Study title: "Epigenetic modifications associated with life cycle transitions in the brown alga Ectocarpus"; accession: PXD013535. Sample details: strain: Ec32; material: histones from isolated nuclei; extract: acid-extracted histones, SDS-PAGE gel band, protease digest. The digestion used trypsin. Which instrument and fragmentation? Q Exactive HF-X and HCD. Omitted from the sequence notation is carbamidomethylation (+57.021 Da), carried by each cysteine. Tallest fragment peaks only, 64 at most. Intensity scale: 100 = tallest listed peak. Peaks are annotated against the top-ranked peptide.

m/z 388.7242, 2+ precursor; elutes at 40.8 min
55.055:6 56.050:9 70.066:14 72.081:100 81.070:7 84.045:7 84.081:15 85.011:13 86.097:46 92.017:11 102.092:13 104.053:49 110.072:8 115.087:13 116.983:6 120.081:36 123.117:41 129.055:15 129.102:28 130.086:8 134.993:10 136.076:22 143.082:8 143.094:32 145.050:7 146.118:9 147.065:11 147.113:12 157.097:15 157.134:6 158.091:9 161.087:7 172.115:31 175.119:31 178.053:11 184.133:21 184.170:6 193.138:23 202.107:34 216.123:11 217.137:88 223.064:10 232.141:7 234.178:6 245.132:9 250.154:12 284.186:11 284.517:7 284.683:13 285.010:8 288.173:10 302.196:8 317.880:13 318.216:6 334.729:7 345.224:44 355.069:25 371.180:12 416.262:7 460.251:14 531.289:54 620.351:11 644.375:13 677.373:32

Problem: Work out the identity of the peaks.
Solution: 72.08 -> Imm-V | 84.05 -> Imm-Q-NH3 | 86.10 -> Imm-L/I | 120.08 -> Imm-F | 129.10 -> a(2) | 157.10 -> b(2) | 158.09 -> y(1)-NH3 | 175.12 -> y(1) | 416.26 -> y(3) | 620.35 -> y(5) | 677.37 -> y(6)

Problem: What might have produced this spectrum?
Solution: VGGFQLR
Estimated confidence: probable, 90%

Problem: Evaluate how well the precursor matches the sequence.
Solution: The error is -0.3 ppm relative to the theoretical m/z of 388.7243.

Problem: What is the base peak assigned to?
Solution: For m/z 72.081, the assignment is Imm-V: the immonium ion of valine.